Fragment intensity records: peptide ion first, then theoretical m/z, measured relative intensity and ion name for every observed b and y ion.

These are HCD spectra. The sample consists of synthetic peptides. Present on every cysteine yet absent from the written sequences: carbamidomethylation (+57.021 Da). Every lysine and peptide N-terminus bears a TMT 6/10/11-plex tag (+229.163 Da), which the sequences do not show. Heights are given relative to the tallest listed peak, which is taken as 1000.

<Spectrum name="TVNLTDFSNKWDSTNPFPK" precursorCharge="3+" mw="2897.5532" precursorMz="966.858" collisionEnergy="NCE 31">
<mz_values>376.276 473.328 620.397 717.450 789.948 873.488 940.501 1013.544 1019.572 1020.556 1091.563 1213.623</mz_values>
<intensity_values>286 1000 143 428 143 286 714 286 286 143 428 286</intensity_values>
<ann>"y1" "y2" "y3" "y4" "b10^2" "b6" "b12^2" "y13^2" "y7" "b7" "b15^2" "b17^2"</ann>
</Spectrum>

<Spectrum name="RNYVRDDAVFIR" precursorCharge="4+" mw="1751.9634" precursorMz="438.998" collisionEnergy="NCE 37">
<mz_values>175.119 193.639 250.661 288.203 306.854 345.196 381.727 383.539 407.218 435.271 440.240 459.777 496.270 517.291 534.340 574.804 605.377 610.323 627.336 659.857 684.357 720.404 733.391 835.431</mz_values>
<intensity_values>770 80 90 240 70 260 50 1000 90 620 50 50 40 40 160 270 390 170 40 120 60 60 50 50</intensity_values>
<ann>"y1" "b1^2" "b2^2" "y2" "b5^3" "b6^3" "b4^2" "b7^3" "b8^3" "y3" "b9^3" "b5^2" "y8^2" "b6^2" "y4" "b7^2" "y5" "b8^2" "y10^2" "b9^2" "y11^2" "y6" "b10^2" "y7"</ann>
</Spectrum>

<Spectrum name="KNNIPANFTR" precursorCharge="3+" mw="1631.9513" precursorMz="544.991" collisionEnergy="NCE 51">
<mz_values>175.119 276.167 294.218 351.239 353.188 408.261 423.235 464.803 513.329 537.278 548.848 587.428 605.869 608.315 701.471 705.368 815.514 818.452 928.598 1046.538</mz_values>
<intensity_values>730 110 150 350 10 1000 70 240 30 70 50 60 10 130 70 410 170 50 20 30</intensity_values>
<ann>"y1" "y2" "b1^2" "b2^2" "y6^2" "b3^2" "y3" "b4^2" "b5^2" "y4" "b6^2" "b1" "b7^2" "y5" "b2" "y6" "b3" "y7" "b4" "y9"</ann>
</Spectrum>

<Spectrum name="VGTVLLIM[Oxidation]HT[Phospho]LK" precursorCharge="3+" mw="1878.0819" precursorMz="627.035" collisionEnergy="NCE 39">
<mz_values>329.239 376.276 386.260 404.220 477.738 487.308 489.360 586.376 605.365 699.460 812.544 925.628 1072.664</mz_values>
<intensity_values>110 620 50 170 30 200 570 660 20 1000 810 240 50</intensity_values>
<ann>"b1" "y1" "b2" "y4^2" "y5^2" "b3" "y2" "b4" "b9^2" "b5" "b6" "b7" "b8"</ann>
</Spectrum>

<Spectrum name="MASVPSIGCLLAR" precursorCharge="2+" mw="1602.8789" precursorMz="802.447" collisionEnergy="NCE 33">
<mz_values>175.119 246.156 359.240 361.211 401.734 432.248 472.324 519.280 618.348 632.355 689.376 715.401 889.492 915.517 972.539 986.545 1085.614 1132.569 1172.646 1243.683</mz_values>
<intensity_values>528 67 56 753 11 540 45 966 1000 22 101 22 56 45 67 674 67 22 124 135</intensity_values>
<ann>"y1" "y2" "y3" "b1" "y7^2" "b2" "y4" "b3" "b4" "y5" "y6" "b5" "y8" "b7" "b8" "y9" "y10" "b9" "y11" "y12"</ann>
</Spectrum>

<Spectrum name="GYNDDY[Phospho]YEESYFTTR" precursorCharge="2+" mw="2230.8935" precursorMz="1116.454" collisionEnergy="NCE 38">
<mz_values>175.119 276.167 287.192 377.214 450.255 524.283 564.298 679.325 687.346 774.378 794.352 903.421 1032.463 1037.381 1195.527 1200.445 1329.487 1438.556 1458.530 1545.562 1553.583 1668.610</mz_values>
<intensity_values>700 260 590 210 300 270 330 770 180 540 1000 350 120 440 80 180 150 190 80 60 170 60</intensity_values>
<ann>"y1" "y2" "b1" "y3" "b2" "y4" "b3" "b4" "y5" "y6" "b5" "y7" "y8" "b6" "y9" "b7" "b8" "y10" "b9" "b10" "y11" "y12"</ann>
</Spectrum>

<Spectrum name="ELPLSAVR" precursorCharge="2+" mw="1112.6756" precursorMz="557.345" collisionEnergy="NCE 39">
<mz_values>175.119 274.187 321.700 345.224 359.213 432.257 472.297 545.341 569.350 642.393 682.434 755.477 769.466 840.503 939.571</mz_values>
<intensity_values>1000 50 20 50 810 70 820 40 80 530 250 420 360 350 120</intensity_values>
<ann>"y1" "y2" "y6^2" "y3" "b1" "y4" "b2" "y5" "b3" "y6" "b4" "y7" "b5" "b6" "b7"</ann>
</Spectrum>

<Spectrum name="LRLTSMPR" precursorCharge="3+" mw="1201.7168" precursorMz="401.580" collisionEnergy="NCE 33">
<mz_values>175.119 250.181 272.172 343.254 357.247 400.763 403.212 430.742 466.283 490.244 514.810 591.292 704.376 800.519</mz_values>
<intensity_values>838 527 554 351 54 622 338 68 729 1000 189 581 176 81</intensity_values>
<ann>"y1" "b2^2" "y2" "b1" "b4^2" "b5^2" "y3" "y7^2" "b6^2" "y4" "b7^2" "y5" "y6" "b5"</ann>
</Spectrum>

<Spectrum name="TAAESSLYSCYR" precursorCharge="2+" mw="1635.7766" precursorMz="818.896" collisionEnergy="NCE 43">
<mz_values>175.119 331.218 338.182 402.255 473.292 498.213 585.245 602.335 689.367 776.399 889.483 948.424 1035.456 1052.546 1139.578 1164.499 1235.536 1306.573 1462.672</mz_values>
<intensity_values>1000 930 340 800 700 160 200 670 470 840 330 110 270 80 30 90 130 170 80</intensity_values>
<ann>"y1" "b1" "y2" "b2" "b3" "y3" "y4" "b4" "b5" "b6" "b7" "y7" "y8" "b8" "b9" "y9" "y10" "y11" "b11"</ann>
</Spectrum>

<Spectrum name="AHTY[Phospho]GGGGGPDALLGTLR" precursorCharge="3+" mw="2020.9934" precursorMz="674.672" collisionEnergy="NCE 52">
<mz_values>175.119 219.637 270.161 288.203 301.207 389.251 391.675 420.186 438.266 446.272 448.697 477.208 505.718 534.229 539.314 559.356 672.440 743.477 782.344 839.365 858.504 896.386 955.557 1010.429</mz_values>
<intensity_values>660 370 280 100 1000 40 210 290 950 300 230 210 120 40 210 310 130 200 40 30 80 30 20 20</intensity_values>
<ann>"y1" "b2^2" "b3^2" "y2" "b1" "y3" "b4^2" "b5^2" "b2" "y4" "b6^2" "b7^2" "b8^2" "b9^2" "b3" "y5" "y6" "y7" "b4" "b5" "y8" "b6" "y9" "b8"</ann>
</Spectrum>

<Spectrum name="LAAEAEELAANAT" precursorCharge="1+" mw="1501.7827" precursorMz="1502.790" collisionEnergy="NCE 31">
<mz_values>343.254 414.291 485.328 614.371 685.408 814.451 943.493 1056.578 1127.615 1198.652 1312.695 1383.732</mz_values>
<intensity_values>180 230 210 450 300 490 1000 740 650 310 180 110</intensity_values>
<ann>"b1" "b2" "b3" "b4" "b5" "b6" "b7" "b8" "b9" "b10" "b11" "b12"</ann>
</Spectrum>